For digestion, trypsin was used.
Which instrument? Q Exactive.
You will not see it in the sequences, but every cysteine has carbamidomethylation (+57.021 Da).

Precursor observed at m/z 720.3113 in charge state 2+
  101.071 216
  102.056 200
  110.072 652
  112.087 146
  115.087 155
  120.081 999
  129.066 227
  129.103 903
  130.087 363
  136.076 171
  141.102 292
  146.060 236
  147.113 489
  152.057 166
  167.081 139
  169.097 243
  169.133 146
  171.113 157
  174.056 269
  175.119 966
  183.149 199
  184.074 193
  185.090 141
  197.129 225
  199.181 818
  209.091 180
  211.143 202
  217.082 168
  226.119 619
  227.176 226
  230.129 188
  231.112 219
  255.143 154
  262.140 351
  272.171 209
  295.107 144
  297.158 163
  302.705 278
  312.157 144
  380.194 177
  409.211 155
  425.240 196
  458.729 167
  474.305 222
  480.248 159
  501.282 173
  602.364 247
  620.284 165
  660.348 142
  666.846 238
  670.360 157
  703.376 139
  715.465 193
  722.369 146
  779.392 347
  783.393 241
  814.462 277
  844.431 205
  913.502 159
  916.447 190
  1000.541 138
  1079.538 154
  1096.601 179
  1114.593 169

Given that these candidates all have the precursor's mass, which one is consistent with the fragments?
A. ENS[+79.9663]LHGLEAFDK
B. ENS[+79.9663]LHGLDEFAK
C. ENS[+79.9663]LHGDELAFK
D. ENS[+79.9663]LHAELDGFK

A
Matches (b and y ions) = 8 for A, 5 for B, 5 for C and 4 for D.

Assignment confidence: 99%
Fragment ions:
102.056 a1
110.072 imm H
120.081 imm F
129.103 y1-H2O
130.087 y1-NH3
147.113 y1
262.140 y2
409.211 y3
458.729 y8++
480.248 y4
620.284 b6-H3PO4
722.369 y6
779.392 y7
916.447 y8